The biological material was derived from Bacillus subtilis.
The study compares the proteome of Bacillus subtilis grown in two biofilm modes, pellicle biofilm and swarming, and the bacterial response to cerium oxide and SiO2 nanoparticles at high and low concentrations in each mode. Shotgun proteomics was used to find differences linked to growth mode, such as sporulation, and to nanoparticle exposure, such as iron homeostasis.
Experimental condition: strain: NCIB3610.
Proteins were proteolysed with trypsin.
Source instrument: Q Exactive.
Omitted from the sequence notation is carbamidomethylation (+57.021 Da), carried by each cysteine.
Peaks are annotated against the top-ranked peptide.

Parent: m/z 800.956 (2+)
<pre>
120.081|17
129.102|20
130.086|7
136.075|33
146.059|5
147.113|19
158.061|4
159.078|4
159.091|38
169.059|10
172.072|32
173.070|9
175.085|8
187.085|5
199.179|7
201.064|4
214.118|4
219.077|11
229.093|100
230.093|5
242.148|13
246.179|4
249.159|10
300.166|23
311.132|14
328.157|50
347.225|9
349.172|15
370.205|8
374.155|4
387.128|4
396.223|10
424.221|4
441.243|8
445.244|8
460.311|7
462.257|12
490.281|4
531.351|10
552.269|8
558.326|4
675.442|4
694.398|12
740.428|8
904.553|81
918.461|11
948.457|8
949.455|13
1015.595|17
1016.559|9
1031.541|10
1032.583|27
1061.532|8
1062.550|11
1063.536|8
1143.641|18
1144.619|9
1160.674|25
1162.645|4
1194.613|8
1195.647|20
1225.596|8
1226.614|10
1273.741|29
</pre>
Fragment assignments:
* 147.11 = y1+ +K
* 246.18 = y2+ +V
* 347.23 = y3+ +T
* 460.31 = y4+ +L
* 531.35 = y5+ +A
* 904.55 = y8+ +PLY
* 1160.67 = y10+ +QQ
* 1273.74 = y11+ +L
* 172.07 = b2+ +NG
* 229.09 = b3+ +G
* 328.16 = b4+ +V
* 441.24 = b5+ +L
* 129.10 = y1-H2O+
* 130.09 = y1-NH3+
* 1015.60 = y9-NH3+
* 1143.64 = y10-NH3+
* 311.13 = b4-NH3+
* 424.22 = b5-NH3+
* 552.27 = b6-NH3+
* 300.17 = a4+
* 214.12 = int(GGV)
* 242.15 = int(LQ)
* 370.21 = int(LQQ)
* 445.24 = int(PLYA)
* 558.33 = int(PLYAL)
* 136.08 = imm(Y)
Proposed sequence: NGGVLQQPLYALTVK - near certain, 99%
Species: Bacillus subtilis; Order not shown by the fragments: N1-G2, P8-Y10